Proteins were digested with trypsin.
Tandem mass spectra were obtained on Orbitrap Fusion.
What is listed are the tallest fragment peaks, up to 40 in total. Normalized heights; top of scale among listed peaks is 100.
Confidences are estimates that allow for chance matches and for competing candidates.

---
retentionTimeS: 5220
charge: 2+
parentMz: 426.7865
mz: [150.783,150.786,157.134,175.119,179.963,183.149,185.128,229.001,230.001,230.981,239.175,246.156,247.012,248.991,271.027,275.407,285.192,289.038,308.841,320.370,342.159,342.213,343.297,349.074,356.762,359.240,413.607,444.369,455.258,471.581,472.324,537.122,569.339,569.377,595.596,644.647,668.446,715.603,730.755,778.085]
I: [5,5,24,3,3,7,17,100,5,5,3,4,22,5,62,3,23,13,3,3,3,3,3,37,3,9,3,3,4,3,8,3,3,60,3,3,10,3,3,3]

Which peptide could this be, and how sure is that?
ALVPLLAR (prob. 0.99)

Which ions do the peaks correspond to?
a2 157.134 | y1 175.119 | b2 185.128 | y2 246.156 | y5²⁺ 285.192 | y3-NH3 342.213 | y3 359.240 | y4 472.324 | y5 569.377 | y6 668.446

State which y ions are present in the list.
y1, y2, y3, y4, y5 and y6.

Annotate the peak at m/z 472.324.
The ion y4 gives the peak at m/z 472.324; it corresponds to the last 4 residues (LLAR), charge 1+.

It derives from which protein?
Acyl-coenzyme A oxidase (CHLRE_11g467350v5, A0A2K3D821), residues 350 to 357.

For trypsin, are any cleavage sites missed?
Zero.